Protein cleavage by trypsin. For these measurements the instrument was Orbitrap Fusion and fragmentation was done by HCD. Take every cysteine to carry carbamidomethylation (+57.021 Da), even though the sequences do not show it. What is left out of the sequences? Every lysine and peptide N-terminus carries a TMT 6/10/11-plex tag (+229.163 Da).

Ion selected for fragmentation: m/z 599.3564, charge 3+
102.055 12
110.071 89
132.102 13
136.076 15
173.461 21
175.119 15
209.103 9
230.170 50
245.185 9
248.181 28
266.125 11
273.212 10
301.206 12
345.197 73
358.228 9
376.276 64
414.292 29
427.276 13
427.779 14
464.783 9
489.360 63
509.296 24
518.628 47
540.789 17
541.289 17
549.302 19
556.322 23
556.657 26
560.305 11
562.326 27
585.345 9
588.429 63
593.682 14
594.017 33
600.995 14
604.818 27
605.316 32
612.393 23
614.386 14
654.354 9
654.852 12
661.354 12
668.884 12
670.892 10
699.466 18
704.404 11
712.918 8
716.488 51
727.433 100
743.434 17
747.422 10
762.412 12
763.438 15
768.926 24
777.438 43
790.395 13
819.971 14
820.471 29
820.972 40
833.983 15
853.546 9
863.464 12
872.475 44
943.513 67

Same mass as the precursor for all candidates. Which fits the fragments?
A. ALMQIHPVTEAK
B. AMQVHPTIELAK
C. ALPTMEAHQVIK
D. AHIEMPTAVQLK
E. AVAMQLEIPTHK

Choice C (ALPTMEAHQVIK). The counts of b and y ions that match are 3 for A, 3 for B, 16 for C, 7 for D and 3 for E.

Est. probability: 99%
Interpreted peaks: 102.055: immonium E; 110.071: immonium H; 209.103: int(AH); 230.170: intact tag; 245.185: y2(2+); 266.125: int(HQ); 273.212: a1; 301.206: b1; 376.276: y1; 414.292: b2; 427.276: y5(2+); 427.779: y5(2+)+i; 489.360: y2; 540.789: b8(2+); 541.289: b8(2+)+i; 588.429: y3; 593.682: precursor-NH3(3+); 604.818: b9(2+); 605.316: b9(2+)+i; 612.393: b4; 654.354: b10(2+); 654.852: b10(2+)+i; 699.466: y4-NH3; 716.488: y4; 743.434: b5; 853.546: y5; 872.475: b6; 943.513: b7